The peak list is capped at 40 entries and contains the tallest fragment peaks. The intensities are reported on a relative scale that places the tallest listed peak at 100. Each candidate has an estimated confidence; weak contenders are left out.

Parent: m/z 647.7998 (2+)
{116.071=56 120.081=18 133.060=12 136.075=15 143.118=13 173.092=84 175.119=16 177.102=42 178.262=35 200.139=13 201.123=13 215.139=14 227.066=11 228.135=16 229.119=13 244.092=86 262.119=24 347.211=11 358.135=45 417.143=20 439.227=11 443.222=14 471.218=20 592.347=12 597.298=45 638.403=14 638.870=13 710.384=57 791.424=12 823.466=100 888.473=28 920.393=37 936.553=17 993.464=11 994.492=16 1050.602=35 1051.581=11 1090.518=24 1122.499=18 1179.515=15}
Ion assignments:
116.07,y1 +P
173.09,y2 +G
920.39,y9
1090.52,y11 +GI
262.12,b3 +GFG
993.46,b10
1122.50,b11 +E
1179.52,b12 +G
177.10,a2
120.08,immonium F
Peptide call: GFGINKMGGMEGP
Assignment confidence: 0.99
Modified residues: none
Elemental formula: C55H87N15O17S2
Precursor mass error: +0.4 ppm
Share of listed intensity explained: 31%
Bond coverage: 6 of 12
Order taken from the database: G1-F2, N5-M10

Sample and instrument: Taxonomy: Homo sapiens. Protease digestion: not performed. MS2 fragmentation method: HCD.